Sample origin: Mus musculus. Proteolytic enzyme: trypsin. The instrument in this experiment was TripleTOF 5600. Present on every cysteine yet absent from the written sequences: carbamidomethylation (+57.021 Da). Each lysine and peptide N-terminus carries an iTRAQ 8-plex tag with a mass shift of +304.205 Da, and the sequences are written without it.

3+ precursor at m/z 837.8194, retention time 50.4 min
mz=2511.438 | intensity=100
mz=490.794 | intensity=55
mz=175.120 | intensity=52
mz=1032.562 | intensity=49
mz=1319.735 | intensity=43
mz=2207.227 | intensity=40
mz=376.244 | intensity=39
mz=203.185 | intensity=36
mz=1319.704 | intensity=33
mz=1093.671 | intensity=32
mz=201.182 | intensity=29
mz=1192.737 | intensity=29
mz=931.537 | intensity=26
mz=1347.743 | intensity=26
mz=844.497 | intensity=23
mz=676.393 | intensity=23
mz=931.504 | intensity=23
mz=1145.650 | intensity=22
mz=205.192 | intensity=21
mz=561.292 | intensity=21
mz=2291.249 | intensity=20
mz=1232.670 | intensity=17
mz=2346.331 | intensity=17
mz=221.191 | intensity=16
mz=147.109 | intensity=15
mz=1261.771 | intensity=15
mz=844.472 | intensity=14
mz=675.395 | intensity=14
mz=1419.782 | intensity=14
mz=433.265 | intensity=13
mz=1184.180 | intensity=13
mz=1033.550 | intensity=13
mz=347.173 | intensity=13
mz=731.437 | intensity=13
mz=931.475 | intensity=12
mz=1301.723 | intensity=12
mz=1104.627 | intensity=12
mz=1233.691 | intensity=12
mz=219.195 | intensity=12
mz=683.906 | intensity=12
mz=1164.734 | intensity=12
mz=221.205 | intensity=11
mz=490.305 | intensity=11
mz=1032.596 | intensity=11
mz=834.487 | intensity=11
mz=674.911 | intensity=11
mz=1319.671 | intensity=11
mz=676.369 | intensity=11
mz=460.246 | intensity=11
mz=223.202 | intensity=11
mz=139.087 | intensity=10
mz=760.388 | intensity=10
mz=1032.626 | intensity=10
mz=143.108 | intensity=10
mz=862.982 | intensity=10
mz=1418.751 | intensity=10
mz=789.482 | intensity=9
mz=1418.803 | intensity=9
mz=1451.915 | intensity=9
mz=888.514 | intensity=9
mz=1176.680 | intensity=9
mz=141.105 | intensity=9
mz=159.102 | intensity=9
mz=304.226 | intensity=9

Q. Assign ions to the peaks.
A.
175.12: y_1 +R
347.17: y_3 +GD
460.25: y_4 +I
561.29: y_5 +T
844.50: y_8 +GLL
931.54: y_9 +S
1032.56: y_10 +T
1145.65: y_11 +L
1232.67: y_12 +S
1319.70: y_13 +S
1418.80: y_14 +V
376.24: b_1 +A
433.27: b_2 +G
490.79: b_4²⁺ +KD
1093.67: b_5 +L
1192.74: b_6 +V
683.91: b_8²⁺ +SS
834.49: b_11²⁺ +LTS
862.98: b_12²⁺ +G
1301.72: y_13-H2O
1261.77: b_7-H2O
674.91: b_8-H2O²⁺
675.40: b_8-NH3²⁺
731.44: b_9-H2O²⁺
2511.44: parent

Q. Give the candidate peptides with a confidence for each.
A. AGKDLVSSLTSGLLTIGDR
Conf.: almost certain, 99%
Other possibilities: none found

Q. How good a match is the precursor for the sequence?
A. theoretical_mz=837.8249; error=-6.6 ppm.

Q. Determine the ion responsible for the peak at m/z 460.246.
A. The peak at m/z 460.246 is the ion y_4, which here means the last 4 residues (IGDR), charge 1+.